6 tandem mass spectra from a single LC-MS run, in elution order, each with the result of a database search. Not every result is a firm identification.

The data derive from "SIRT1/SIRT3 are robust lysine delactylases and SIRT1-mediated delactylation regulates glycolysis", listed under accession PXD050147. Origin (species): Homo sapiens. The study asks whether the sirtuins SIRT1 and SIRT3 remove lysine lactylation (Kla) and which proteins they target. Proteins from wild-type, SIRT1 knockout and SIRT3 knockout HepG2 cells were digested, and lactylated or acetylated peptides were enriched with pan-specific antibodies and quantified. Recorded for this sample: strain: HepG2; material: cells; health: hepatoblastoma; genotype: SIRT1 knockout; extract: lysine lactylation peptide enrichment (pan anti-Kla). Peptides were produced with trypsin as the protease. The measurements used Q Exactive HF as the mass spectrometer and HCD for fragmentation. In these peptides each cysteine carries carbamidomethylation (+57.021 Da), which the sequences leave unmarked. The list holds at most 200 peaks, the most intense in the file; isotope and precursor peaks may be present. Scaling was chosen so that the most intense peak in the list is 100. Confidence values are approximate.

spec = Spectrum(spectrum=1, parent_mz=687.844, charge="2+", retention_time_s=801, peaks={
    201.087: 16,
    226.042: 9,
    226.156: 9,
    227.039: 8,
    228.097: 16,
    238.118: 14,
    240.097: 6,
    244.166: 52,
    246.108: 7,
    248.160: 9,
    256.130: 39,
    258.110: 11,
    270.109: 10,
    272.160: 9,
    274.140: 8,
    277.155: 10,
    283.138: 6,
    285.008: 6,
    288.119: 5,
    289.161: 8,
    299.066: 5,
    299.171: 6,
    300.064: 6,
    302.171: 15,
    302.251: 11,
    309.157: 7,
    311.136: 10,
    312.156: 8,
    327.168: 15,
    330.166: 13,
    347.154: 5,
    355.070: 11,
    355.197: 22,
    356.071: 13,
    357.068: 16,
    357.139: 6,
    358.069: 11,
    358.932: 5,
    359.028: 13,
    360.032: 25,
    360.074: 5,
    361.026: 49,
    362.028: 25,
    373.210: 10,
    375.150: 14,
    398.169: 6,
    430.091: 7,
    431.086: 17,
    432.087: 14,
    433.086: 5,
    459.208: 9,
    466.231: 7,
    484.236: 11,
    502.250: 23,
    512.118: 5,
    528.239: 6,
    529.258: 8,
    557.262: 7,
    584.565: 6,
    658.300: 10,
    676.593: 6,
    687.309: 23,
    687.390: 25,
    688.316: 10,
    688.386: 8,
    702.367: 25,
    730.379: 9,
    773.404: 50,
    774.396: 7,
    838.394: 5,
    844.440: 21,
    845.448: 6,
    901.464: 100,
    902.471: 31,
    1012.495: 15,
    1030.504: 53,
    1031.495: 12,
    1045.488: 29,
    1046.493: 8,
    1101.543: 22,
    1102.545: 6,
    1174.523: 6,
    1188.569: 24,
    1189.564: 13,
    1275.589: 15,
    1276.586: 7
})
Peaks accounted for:
244.166 y2
373.210 y3
502.250 y4
702.367 y5
773.404 y6
844.440 y7
901.464 y8
1030.504 y9
1101.543 y10
1188.569 y11
274.140 b3
226.156 y2-H2O
355.197 y3-H2O
484.236 y4-H2O
1012.495 y9-H2O
256.130 b3-H2O
327.168 b4-H2O
557.262 b11-H2O(2+)
201.087 int AE
228.097 int SSA-H2O
240.097 int AEG-H2O
246.108 int SSA
258.110 int AEG
270.109 int SAE-H2O
272.160 int AK[Lactyl]
288.119 int SAE
302.171 int K[Lactyl]E-CO
312.156 int K[Lactyl]E-H2O
330.166 int K[Lactyl]E
375.150 int SSAE
459.208 int K[Lactyl]EE
845.448 y7 iso1
902.471 y8 iso1
1102.545 y10 iso1
1189.564 y11 iso1
Peptide call: VSSAEGAAK[Lactyl]EEPK
Confidence: 0.75
Other possibilities: something else - 0.25

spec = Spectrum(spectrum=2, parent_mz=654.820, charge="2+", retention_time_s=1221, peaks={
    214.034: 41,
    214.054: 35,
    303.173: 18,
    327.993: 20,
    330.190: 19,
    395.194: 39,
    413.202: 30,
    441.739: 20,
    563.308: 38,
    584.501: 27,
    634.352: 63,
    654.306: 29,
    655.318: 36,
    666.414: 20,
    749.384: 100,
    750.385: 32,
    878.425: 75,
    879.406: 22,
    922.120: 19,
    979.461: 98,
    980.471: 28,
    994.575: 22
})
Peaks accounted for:
563.308 y4
634.352 y5
749.384 y6
878.425 y7
979.461 y8
413.202 b4-H2O
750.385 y6 iso1
980.471 y8 iso1
Peptide call: ESLTEDASK[Lactyl]TR
Confidence: 0.90
Matched intensity: 56%
Backbone bonds with an ion: 5 of 10
Protein's organism: Homo sapiens

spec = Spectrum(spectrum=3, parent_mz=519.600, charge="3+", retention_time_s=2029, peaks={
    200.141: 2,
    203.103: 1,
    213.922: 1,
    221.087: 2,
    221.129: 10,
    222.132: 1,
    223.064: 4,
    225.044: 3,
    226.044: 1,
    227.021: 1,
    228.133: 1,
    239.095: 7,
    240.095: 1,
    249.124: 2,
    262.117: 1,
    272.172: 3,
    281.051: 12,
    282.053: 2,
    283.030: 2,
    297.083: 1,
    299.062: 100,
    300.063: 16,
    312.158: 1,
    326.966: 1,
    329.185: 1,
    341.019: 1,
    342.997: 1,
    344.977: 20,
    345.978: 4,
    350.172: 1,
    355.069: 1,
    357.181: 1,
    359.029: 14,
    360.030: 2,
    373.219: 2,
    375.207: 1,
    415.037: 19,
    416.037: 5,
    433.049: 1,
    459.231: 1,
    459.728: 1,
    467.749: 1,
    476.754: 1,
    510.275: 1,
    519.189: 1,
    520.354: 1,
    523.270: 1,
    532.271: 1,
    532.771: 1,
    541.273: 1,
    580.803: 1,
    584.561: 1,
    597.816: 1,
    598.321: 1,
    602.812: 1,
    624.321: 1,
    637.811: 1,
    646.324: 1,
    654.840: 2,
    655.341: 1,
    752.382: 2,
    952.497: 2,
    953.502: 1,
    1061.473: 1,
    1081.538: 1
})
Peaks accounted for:
272.172 y2
373.219 y3
510.275 y4
624.321 y5
752.382 y6
952.497 y7
476.754 y7(2+)
1081.538 y8
541.273 y8(2+)
597.816 y9(2+)
654.840 y10(2+)
249.124 b2
467.749 y7-H2O(2+)
532.271 y8-H2O(2+)
646.324 y10-NH3(2+)
221.129 a2
222.132 a2 iso1
532.771 y8-H2O(2+) iso1
598.321 y9(2+) iso1
655.341 y10(2+) iso1
953.502 y7 iso1
Peptide call: TFNLEK[Lactyl]QNHTPR
Confidence: 0.40
Other possibilities: something else - 0.60

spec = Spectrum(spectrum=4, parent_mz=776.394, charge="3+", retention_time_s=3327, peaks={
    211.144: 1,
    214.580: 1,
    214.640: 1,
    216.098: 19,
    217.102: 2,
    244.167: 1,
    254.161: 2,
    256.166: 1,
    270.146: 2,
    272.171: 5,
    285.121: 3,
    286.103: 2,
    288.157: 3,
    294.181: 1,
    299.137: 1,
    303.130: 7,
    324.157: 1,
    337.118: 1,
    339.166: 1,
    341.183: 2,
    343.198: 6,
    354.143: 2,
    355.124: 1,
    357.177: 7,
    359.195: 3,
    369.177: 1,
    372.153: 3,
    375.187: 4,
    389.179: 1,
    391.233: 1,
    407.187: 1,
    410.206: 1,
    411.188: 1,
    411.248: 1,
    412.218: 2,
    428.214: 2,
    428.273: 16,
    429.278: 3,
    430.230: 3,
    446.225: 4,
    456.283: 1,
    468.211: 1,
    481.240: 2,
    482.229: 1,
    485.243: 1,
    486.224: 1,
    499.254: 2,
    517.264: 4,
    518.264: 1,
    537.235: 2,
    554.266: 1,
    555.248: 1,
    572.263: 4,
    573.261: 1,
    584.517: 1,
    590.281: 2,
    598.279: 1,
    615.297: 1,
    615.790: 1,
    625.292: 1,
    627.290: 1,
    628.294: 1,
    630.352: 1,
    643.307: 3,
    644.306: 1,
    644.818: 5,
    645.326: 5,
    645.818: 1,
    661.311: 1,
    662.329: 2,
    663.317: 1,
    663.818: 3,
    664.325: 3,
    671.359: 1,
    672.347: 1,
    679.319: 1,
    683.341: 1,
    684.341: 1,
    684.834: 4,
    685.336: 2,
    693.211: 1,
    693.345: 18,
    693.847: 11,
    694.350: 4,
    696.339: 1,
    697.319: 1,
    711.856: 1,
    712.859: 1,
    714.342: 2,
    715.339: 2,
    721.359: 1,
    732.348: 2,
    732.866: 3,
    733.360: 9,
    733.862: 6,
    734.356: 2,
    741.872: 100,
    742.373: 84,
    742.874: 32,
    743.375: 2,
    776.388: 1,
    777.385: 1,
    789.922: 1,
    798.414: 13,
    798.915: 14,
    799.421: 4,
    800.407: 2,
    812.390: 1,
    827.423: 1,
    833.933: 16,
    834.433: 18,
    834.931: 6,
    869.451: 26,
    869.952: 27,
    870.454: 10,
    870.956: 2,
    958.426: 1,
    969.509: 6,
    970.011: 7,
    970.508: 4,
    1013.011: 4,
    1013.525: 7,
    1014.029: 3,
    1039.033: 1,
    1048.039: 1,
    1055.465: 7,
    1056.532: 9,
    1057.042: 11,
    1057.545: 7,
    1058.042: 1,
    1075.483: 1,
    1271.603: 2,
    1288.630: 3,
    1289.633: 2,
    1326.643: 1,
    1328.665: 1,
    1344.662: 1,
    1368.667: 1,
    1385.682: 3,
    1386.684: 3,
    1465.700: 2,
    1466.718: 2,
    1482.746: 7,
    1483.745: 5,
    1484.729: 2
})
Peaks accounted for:
272.171 y2
428.273 y3
214.640 y3(2+)
671.359 y5
800.407 y6
1288.630 y10
644.818 y10(2+)
1385.682 y11
693.345 y11(2+)
1482.746 y12
741.872 y12(2+)
798.414 y13(2+)
833.933 y14(2+)
869.451 y15(2+)
969.509 y16(2+)
1056.532 y18(2+)
216.098 b2
303.130 b3
590.281 b5
661.311 b6
732.348 b7
254.161 y2-H2O
411.248 y3-NH3
1075.483 y8-NH3
1271.603 y10-NH3
1368.667 y11-NH3
684.341 y11-H2O(2+)
684.834 y11-NH3(2+)
1465.700 y12-NH3
732.866 y12-H2O(2+)
733.360 y12-NH3(2+)
285.121 b3-H2O
286.103 b3-NH3
372.153 b4-H2O
572.263 b5-H2O
643.307 b6-H2O
714.342 b7-H2O
827.423 b8-H2O
776.388 prec(3+)
211.144 int IP
256.166 int AAI
270.146 int SK[Lactyl]-H2O
288.157 int SK[Lactyl]
294.181 int PPV
341.183 int SK[Lactyl]A-H2O
343.198 int K[Lactyl]AA
357.177 int SSK[Lactyl]-H2O
359.195 int SK[Lactyl]A
375.187 int SSK[Lactyl]
391.233 int PPPV
430.230 int SK[Lactyl]AA
446.225 int SSK[Lactyl]A
456.283 int K[Lactyl]AAI
683.341 int PPPVYE
217.102 b2 iso1
429.278 y3 iso1
644.306 b6-H2O iso1
685.336 y11-NH3(2+) iso1
693.847 y11(2+) iso1
694.350 y11(2+) iso2
733.862 y12-NH3(2+) iso1
742.373 y12(2+) iso1
742.874 y12(2+) iso2
743.375 y12(2+) iso3
798.915 y13(2+) iso1
799.421 y13(2+) iso2
834.433 y14(2+) iso1
834.931 y14(2+) iso2
869.952 y15(2+) iso1
870.454 y15(2+) iso2
870.956 y15(2+) iso3
970.011 y16(2+) iso1
970.508 y16(2+) iso2
1057.042 y18(2+) iso1
1057.545 y18(2+) iso2
1058.042 y18(2+) iso3
1289.633 y10 iso1
1386.684 y11 iso1
1483.745 y12 iso1
Peptide call: SQSSK[Lactyl]AAIPPPVYEEQDRPR
Confidence: 0.90
Matched intensity: 85%
Backbone bonds with an ion: 13 of 19
Protein's organism: Homo sapiens

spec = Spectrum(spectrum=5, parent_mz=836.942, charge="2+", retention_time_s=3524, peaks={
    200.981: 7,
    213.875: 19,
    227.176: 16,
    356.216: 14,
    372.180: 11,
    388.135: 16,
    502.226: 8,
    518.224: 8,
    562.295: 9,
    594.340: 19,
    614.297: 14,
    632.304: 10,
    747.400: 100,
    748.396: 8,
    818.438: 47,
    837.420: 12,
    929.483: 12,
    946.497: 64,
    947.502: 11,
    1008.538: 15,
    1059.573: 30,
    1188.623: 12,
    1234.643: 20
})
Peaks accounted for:
747.400 y6
818.438 y7
946.497 y8
1059.573 y9
1188.623 y10
227.176 b2
356.216 b3
614.297 b5
372.180 int LEE
388.135 int EEE
947.502 y8 iso1
Peptide call: LLEEEIQAPTSSK[Lactyl]R
Confidence: 0.90
Matched intensity: 69%
Backbone bonds with an ion: 7 of 13
Protein's organism: Homo sapiens

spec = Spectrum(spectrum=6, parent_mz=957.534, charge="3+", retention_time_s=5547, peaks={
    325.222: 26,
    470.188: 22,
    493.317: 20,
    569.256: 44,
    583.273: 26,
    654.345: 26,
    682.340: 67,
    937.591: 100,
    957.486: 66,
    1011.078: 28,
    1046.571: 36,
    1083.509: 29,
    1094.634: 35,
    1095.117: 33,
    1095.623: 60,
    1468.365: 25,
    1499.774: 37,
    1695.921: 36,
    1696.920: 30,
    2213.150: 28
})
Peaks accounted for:
937.591 y8
1695.921 y16
1094.634 y21(2+)
583.273 b5
682.340 b6
1046.571 b10
654.345 a6
325.222 int PVK
470.188 int PENE
493.317 int PAPVK
569.256 int PENEV
1696.920 y16 iso1
Peptide call: IPENEVPAPVKPVTDSTSAPAPK[Lactyl]LALR with an M+1 precursor
Confidence: 0.40
Other possibilities: something else - 0.60